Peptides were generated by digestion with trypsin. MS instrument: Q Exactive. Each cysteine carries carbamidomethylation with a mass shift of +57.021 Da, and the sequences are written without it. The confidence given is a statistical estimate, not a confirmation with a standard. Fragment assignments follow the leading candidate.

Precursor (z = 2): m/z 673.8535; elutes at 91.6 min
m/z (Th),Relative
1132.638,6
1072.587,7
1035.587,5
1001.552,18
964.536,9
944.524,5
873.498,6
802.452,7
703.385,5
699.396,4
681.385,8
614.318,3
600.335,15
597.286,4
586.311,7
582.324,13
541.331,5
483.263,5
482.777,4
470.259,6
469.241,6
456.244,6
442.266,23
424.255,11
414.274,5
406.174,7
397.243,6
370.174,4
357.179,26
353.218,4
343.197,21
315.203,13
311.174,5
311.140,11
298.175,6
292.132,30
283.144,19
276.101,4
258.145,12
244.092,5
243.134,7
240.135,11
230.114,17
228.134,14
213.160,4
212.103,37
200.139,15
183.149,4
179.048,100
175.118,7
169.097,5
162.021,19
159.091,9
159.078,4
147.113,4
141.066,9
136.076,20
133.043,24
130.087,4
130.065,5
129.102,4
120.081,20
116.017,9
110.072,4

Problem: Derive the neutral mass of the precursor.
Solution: First m/z − 1.00728, then × 2: 1345.692 Da.

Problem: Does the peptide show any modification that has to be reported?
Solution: None.

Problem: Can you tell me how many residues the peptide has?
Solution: It contains 13 residues.

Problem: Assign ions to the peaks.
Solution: 179.048: y1 | 292.132: y2 | 406.174: y3 | 159.078: b2 | 230.114: b3 | 343.197: b4 | 442.266: b5 | 600.335: b7 | 141.066: b2-H2O | 212.103: b3-H2O | 424.255: b5-H2O | 582.324: b7-H2O | 315.203: a4 | 414.274: a5 | 200.139: int(NI-CO) | 213.160: int(LV) | 228.134: int(NI) | 240.135: int(VSA-H2O) | 243.134: int(LE) | 244.092: int(EN) | 258.145: int(VSA) | 357.179: int(LEN) | 456.244: int(VLEN) | 470.259: int(LENI) | 133.043: immonium C(cam)

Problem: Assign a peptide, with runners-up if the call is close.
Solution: GTALVSAVLENIC [0.99]

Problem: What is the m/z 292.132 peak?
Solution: m/z 292.132 = y2; the last 2 residues (IC), charge 1+.

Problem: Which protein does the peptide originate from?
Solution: Dynein heavy chain at 16F (Dhc16F, Q9VWZ3), residues 4069 to 4081.

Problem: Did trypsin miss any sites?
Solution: No missed cleavages.

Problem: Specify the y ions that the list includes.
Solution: y1, y2 and y3.